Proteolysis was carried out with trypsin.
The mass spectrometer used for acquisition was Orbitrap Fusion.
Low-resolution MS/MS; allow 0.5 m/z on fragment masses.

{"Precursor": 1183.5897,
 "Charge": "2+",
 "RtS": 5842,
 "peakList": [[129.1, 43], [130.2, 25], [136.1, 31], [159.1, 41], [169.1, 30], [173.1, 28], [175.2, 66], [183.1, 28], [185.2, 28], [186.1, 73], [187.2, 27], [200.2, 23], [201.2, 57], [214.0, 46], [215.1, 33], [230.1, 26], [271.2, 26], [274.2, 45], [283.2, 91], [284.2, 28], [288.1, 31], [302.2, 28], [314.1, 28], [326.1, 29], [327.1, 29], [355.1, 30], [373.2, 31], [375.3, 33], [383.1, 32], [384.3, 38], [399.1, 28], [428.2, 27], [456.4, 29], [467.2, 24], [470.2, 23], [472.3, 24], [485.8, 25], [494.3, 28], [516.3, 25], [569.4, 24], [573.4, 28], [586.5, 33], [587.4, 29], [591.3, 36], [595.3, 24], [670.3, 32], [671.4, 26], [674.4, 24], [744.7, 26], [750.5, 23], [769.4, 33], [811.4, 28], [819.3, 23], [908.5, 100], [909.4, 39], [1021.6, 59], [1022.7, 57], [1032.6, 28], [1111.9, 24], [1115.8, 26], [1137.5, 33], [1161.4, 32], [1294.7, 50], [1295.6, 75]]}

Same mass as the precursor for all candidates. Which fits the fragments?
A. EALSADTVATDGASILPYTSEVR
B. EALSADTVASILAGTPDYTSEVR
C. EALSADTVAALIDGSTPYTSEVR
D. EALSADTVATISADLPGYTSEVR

Answer: D

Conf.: almost certain, 99%
What each peak is: 908.5 [y8], 175.2 [y1], 1021.6 [y9], 201.2 [b2], 1294.7 [y12], 274.2 [y2], 909.4 [y8 M+1], 591.3 [y5], 769.4 [b8-H2O], 670.3 [b7-H2O], 136.1 [imm(Y)], 183.1 [b2-H2O], 314.1 [b3], 573.4 [y5-H2O], 811.4 [y7], 173.1 [a2], 569.4 [b6-H2O], 472.3 [b5]